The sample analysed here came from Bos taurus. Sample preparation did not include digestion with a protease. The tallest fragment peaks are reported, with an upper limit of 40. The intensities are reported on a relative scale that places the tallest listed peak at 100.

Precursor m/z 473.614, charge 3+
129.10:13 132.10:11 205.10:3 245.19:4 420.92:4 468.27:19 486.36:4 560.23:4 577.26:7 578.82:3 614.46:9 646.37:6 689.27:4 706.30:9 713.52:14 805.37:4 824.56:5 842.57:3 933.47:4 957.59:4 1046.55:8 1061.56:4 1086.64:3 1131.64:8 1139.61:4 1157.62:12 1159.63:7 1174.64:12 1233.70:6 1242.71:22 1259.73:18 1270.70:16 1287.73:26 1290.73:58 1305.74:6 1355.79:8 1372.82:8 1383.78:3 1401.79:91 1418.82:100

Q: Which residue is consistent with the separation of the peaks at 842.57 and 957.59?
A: Measured gap 115.02 versus residue mass 115.03: a match to aspartate (D).

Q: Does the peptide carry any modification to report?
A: None to report.

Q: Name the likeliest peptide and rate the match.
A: KGFEDEVKKLLL
Probability: 0.99

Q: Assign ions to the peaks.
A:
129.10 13 ?
132.10 11 y1
205.10 3 internal GF
245.19 4 y2
420.92 4 ?
468.27 19 ?
486.36 4 y4
560.23 4 b5-NH3
577.26 7 b5
578.82 3 b10-H2O++
614.46 9 y5
646.37 6 ?
689.27 4 b6-NH3
706.30 9 b6
713.52 14 y6
805.37 4 b7
824.56 5 y7-H2O
842.57 3 y7
933.47 4 b8
957.59 4 y8
1046.55 8 ?
1061.56 4 b9
1086.64 3 y9
1131.64 8 ?
1139.61 4 ?
1157.62 12 b10-NH3
1159.63 7 ?
1174.64 12 b10
1233.70 6 y10
1242.71 22 ?
1259.73 18 a11
1270.70 16 b11-NH3
1287.73 26 b11
1290.73 58 y11
1305.74 6 ?
1355.79 8 ?
1372.82 8 ?
1383.78 3 ?
1401.79 91 ?
1418.82 100 prec

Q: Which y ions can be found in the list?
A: y1, y2, y4, y5, y6, y7, y8, y9, y10 and y11.